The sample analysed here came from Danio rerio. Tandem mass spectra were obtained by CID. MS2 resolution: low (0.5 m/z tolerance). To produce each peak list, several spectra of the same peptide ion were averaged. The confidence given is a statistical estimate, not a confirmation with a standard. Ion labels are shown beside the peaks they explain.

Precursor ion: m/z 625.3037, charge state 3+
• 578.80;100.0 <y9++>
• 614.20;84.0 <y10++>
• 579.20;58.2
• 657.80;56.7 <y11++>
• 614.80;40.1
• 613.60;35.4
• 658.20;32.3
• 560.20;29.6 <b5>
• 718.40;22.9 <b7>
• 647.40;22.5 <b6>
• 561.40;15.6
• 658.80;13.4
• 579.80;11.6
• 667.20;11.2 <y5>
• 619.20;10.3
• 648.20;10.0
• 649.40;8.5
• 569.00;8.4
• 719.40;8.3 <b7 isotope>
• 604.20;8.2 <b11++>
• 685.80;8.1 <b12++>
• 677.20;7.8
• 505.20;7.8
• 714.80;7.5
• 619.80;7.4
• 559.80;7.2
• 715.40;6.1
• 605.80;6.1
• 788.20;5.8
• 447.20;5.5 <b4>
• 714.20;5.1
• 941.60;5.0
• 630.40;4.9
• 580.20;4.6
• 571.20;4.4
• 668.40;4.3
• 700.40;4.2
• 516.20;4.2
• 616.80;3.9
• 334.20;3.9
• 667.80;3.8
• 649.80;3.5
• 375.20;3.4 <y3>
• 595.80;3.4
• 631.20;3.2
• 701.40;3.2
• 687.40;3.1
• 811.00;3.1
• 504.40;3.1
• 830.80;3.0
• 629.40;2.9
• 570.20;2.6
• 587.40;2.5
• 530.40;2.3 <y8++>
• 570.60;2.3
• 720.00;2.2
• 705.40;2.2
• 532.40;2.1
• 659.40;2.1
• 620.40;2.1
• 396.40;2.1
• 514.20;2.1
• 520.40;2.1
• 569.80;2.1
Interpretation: GLEFLSAPDNYYESLR
Confidence in the match: almost certain, 99%
Mods: none
Theoretical neutral mass: 1872.8894 Da
Intensity explained: 47%
Backbone bonds with an ion: 8 of 15
Organism: Danio rerio
Order not fixed by the main ion series: G1-F4, D9-Y11, S14-R16